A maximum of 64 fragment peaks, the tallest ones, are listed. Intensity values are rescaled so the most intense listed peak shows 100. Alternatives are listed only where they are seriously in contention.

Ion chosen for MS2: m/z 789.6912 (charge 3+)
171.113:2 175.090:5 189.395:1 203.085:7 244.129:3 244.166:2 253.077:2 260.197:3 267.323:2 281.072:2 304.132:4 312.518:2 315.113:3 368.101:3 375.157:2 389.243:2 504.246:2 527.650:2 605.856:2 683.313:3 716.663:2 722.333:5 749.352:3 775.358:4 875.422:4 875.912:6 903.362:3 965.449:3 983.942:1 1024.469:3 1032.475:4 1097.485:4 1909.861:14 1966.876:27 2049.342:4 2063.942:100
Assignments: 171.11 GL internal; 175.09 a2; 203.09 b2; 260.20 y2; 304.13 b3; 315.11 PGC[Carbamidomethyl] internal; 389.24 y3; 722.33 y19 3+; 749.35 y6; 775.36 y13 2+; 875.42 y15 2+; 983.94 y17 2+; 1032.48 y18 2+; 1909.86 y16; 1966.88 y17; 2063.94 y18
Likeliest peptide: AMTPGC[Carbamidomethyl]TVQAC[Carbamidomethyl]GLRDNMDELK (good)
PTMs: carbamidomethylation on C6 and carbamidomethylation on C11; Theoretical neutral mass: 2366.0487 Da; Explained intensity: 78%; Bonds covered: 9 of 20; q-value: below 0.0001; Observed mass: 2366.052 Da

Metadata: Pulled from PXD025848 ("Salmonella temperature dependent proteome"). Taxonomy: Salmonella enterica subsp. enterica serovar Typhimurium str. 14028S. Sample conditions: strain: 14028s (NCTC 12023); genotype: wild type; material: whole cell lysate; treatment: growth temperature 20 °C; medium: LB medium. Proteins were subjected to digestion with trypsin. Measured on Q Exactive.